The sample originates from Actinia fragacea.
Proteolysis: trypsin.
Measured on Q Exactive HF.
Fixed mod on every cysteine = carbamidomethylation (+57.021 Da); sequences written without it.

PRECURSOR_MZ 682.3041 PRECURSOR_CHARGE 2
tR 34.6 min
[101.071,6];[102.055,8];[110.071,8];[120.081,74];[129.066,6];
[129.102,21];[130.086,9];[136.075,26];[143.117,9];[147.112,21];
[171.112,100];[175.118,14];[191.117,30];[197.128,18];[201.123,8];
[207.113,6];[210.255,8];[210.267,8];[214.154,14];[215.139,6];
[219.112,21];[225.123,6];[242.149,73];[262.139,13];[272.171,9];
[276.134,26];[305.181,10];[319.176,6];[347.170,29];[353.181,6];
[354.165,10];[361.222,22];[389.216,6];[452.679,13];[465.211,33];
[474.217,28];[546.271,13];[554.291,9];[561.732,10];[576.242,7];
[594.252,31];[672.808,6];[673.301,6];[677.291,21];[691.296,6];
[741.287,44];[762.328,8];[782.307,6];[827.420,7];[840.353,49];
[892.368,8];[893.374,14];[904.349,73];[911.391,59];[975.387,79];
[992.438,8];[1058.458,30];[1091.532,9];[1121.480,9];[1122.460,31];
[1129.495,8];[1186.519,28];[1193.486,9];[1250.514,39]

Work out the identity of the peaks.
b2	171.112
y8	975.387
F immonium	120.081
y7	904.349
b3	242.149
y8-CH4SO	911.391
y7-CH4SO	840.353
y6	741.287
y11	1250.514
y4	465.211
y9	1122.460
y5	594.252
int AF-CO	191.117
y9-CH4SO	1058.458
int GAFA	347.170
y11-CH4SO	1186.519
int GAF	276.134
Y immonium	136.075
a4	361.222
y1	147.112
int AF	219.112
y6-CH4SO	677.291
y1-H2O	129.102
a3	214.154
y7(2+)	452.679
y3	305.181
y9(2+)	561.732
y10	1193.486
a2	143.117
y1-NH3	130.086
y10-CH4SO	1129.495
E immonium	102.055
y2-NH3	201.123
y5-H2O	576.242
int GA-CO	101.071
int GA	129.066
b4	389.216
parent-H2O(2+)	673.301

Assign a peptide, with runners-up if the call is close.
1) IGAFAYM[Oxidation]ECSAK, probability 99%